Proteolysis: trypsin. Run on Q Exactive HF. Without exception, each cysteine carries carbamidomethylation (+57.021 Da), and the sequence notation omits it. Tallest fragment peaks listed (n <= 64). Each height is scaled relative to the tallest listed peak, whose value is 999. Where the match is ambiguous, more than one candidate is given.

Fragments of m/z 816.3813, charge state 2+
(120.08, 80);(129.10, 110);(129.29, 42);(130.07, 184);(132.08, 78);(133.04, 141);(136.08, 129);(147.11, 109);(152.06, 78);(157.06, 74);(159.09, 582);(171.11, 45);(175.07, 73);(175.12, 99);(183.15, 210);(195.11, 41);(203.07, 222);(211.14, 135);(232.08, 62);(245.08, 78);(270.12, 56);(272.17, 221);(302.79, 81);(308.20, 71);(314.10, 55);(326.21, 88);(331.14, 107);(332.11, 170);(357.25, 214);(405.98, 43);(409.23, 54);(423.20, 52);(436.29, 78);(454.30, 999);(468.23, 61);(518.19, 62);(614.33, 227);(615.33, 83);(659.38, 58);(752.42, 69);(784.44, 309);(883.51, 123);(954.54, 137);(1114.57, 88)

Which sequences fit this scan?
{"SDEWCAVGICPPIK": 0.99}

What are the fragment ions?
{"129.10": "y1-H2O", "133.04": "Imm-C(cam)", "147.11": "y1", "159.09": "Imm-W", "171.11": "int AV", "175.07": "a2", "183.15": "int PI-CO", "195.11": "int PP", "203.07": "b2", "211.14": "int PI", "232.08": "int CA", "245.08": "int DE", "308.20": "int PPI", "314.10": "b3-H2O", "331.14": "int CAV", "332.11": "b3", "357.25": "y3", "436.29": "y4-H2O", "454.30": "y4", "468.23": "int ICPP", "518.19": "b4", "614.33": "y5", "784.44": "y7", "883.51": "y8", "954.54": "y9", "1114.57": "y10"}

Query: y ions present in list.
y1, y3, y4, y5, y7, y8, y9 and y10.

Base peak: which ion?
The peak at m/z 454.30 is assigned to y4, which represents the last 4 residues (PPIK), charge 1+.